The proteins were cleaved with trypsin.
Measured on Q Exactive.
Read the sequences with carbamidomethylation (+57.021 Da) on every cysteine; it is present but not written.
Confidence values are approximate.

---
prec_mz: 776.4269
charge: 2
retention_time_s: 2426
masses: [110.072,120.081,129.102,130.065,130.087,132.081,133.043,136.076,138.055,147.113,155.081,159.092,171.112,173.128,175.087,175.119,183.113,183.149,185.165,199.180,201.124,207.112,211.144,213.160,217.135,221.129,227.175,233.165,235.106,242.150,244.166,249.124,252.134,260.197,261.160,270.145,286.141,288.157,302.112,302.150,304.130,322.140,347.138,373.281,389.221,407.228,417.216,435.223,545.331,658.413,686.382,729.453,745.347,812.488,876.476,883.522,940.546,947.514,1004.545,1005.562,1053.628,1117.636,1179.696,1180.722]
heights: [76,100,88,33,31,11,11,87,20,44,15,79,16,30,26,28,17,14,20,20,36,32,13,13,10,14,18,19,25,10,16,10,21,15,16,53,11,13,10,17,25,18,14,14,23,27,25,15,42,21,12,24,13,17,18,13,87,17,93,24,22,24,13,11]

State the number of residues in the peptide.
Residue count: 15.

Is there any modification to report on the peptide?
Yes. Modification list: oxidation on M8.

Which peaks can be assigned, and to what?
147.11 [y_1], 260.20 [y_2], 373.28 [y_3], 545.33 [y_5], 658.41 [y_6], 729.45 [y_7], 876.48 [y_8], 947.51 [y_9], 1004.55 [y_10], 1117.64 [y_11], 201.12 [b_2], 288.16 [b_3], 435.22 [b_4], 129.10 [y_1-H2O], 130.09 [y_1-NH3], 812.49 [y_8-CH4SO], 883.52 [y_9-CH4SO], 940.55 [y_10-CH4SO], 1053.63 [y_11-CH4SO], 183.11 [b_2-H2O], 270.15 [b_3-H2O], 417.22 [b_4-H2O], 173.13 [a_2], 407.23 [a_4], 242.15 [internal-IGA], 286.14 [internal-IGD], 304.13 [internal-SSF-H2O], 322.14 [internal-SSF], 347.14 [internal-GAM[Oxidation]A], 389.22 [internal-FIGA], 120.08 [immonium F]

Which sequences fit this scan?
LSSFIGAM[Oxidation]AIGDLLK - 99%